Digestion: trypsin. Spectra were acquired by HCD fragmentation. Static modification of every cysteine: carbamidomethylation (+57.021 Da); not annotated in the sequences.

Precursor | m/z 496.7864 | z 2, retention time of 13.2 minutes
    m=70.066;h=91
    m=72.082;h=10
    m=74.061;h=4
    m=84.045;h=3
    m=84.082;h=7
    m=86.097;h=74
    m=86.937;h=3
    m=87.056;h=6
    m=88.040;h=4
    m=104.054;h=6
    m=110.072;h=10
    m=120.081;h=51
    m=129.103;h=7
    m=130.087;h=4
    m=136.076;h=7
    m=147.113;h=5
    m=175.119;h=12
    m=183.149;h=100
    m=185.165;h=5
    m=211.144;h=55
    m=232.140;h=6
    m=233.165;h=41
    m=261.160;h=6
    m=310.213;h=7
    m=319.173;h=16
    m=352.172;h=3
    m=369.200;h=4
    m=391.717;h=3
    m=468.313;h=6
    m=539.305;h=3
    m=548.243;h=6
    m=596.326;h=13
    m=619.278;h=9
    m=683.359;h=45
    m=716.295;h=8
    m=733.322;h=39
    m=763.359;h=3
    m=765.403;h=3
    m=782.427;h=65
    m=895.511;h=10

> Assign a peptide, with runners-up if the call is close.
PIVSGGIHGR (very high, 99%)

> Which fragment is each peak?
[(175.119, "y1"), (232.140, "y2"), (369.200, "y3"), (539.305, "y5"), (596.326, "y6"), (683.359, "y7"), (782.427, "y8"), (391.717, "y8 2+"), (895.511, "y9"), (211.144, "b2"), (310.213, "b3"), (352.172, "y3-NH3"), (765.403, "y8-NH3"), (183.149, "a2"), (70.066, "Imm-P"), (72.082, "Imm-V"), (86.097, "Imm-L/I"), (110.072, "Imm-H")]

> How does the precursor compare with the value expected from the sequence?
Calc. m/z 496.7854, error +1.9 ppm.